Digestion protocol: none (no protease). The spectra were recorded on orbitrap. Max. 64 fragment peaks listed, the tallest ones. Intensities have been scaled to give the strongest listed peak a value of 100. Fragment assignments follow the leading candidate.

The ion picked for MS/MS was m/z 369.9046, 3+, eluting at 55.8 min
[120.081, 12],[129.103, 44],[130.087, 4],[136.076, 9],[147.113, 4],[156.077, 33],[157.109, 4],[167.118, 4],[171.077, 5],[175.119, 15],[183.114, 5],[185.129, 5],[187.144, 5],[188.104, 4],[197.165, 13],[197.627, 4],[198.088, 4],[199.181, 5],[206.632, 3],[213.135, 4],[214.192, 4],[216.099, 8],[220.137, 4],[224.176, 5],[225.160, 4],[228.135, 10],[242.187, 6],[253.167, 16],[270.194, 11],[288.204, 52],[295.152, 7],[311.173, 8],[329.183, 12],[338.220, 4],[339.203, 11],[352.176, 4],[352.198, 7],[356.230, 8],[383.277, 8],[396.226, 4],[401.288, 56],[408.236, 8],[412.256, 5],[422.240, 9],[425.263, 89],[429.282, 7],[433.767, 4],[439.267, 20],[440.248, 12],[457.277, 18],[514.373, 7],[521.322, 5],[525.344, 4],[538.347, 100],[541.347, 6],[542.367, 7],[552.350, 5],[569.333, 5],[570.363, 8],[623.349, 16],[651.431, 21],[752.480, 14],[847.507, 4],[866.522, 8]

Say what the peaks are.
ion	m/z
y1 +H	156.077
y3 +LR	425.263
y3²⁺	213.135
y4 +I	538.347
y5 +L	651.431
y6 +T	752.480
y7 +N	866.522
y7²⁺	433.767
b2 +KL	242.187
b3 +N	356.230
b4 +T	457.277
b5 +L	570.363
y2-NH3	295.152
y3-NH3	408.236
y4-NH3	521.322
b2-H2O	224.176
b2-NH3	225.160
b3-H2O	338.220
b3-NH3	339.203
b4-H2O	439.267
b4-NH3	440.248
b4-H2O²⁺	220.137
b5-H2O	552.350
a2	214.192
a4	429.282
a5	542.367
internal NT-CO	188.104
internal NT-H2O	198.088
internal NT	216.099
internal LN	228.135
internal LR	270.194
internal LNT-H2O	311.173
internal LNT	329.183
internal ILR	383.277

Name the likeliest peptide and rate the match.
KLNTLILRH 99%

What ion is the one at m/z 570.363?
The peak at m/z 570.363 comes from b5, that is, the first 5 residues (KLNTL), charge 1+.